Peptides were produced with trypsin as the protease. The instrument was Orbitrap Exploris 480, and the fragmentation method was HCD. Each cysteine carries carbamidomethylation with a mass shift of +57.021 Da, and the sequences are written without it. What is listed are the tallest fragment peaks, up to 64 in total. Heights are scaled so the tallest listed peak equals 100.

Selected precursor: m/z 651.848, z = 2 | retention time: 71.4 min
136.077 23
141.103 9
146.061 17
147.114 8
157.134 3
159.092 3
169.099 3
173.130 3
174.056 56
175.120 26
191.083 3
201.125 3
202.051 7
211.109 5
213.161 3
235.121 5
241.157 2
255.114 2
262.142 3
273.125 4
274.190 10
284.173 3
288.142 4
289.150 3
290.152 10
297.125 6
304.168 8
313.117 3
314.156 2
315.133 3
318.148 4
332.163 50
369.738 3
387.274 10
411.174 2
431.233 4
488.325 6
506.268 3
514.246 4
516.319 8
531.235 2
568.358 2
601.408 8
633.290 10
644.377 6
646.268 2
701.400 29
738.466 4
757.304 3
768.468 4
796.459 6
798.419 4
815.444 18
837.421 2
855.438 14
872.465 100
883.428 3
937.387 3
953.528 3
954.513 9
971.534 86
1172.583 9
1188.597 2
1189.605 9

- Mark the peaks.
  y8 872.465 | y9 971.534 | b2 332.163 | y6 701.400 | y1 175.120 | y7 815.444 | y8-NH3 855.438 | y2 274.190 | y3 387.274 | internal-W[+31.9898]V-CO 290.152 | y9-NH3 954.513 | y10 1189.605 | y10-NH3 1172.583 | y4 516.319 | a2 304.168 | y5 644.377 | internal-W[+31.9898]V 318.148 | y7-NH3 798.419 | b3 431.233 | internal-GQE 315.133 | imm. W 159.092 | internal-IV 213.161 | y9-H2O 953.528

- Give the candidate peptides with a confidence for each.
  * LW[+31.9898]VGNGQEIVR (prob. 90%)

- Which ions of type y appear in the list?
  y1, y2, y3, y4, y5, y6, y7, y8, y9 and y10.

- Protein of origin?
  Low molecular mass lipoprotein PBMHPC-23 (P09338), residues 87 to 97; number of other genes with the same peptide: 2.